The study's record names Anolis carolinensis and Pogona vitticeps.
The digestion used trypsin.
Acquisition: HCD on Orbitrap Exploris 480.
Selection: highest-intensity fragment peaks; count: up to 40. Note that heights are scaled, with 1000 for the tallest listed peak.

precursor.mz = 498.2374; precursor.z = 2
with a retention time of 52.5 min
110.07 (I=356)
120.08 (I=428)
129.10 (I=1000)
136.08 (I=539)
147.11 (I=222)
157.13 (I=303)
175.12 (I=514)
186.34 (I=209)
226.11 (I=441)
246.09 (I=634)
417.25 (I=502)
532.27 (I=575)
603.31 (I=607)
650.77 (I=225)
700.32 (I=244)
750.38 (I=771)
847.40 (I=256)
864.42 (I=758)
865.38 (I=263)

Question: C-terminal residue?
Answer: Arginine (R).

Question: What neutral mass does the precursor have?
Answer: A neutral mass of 994.460 Da follows from (m/z − 1.00728) × 2.

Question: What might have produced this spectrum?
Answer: MNFADIER - almost certain

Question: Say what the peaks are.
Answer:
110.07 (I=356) [?]
120.08 (I=428) [imm F]
129.10 (I=1000) [?]
136.08 (I=539) [?]
147.11 (I=222) [?]
157.13 (I=303) [?]
175.12 (I=514) [y1]
186.34 (I=209) [?]
226.11 (I=441) [?]
246.09 (I=634) [b2]
417.25 (I=502) [y3]
532.27 (I=575) [y4]
603.31 (I=607) [y5]
650.77 (I=225) [?]
700.32 (I=244) [?]
750.38 (I=771) [y6]
847.40 (I=256) [y7-NH3]
864.42 (I=758) [y7]
865.38 (I=263) [?]

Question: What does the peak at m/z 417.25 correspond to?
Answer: m/z 417.25 is due to y3, that is, the last 3 residues (IER), charge 1+.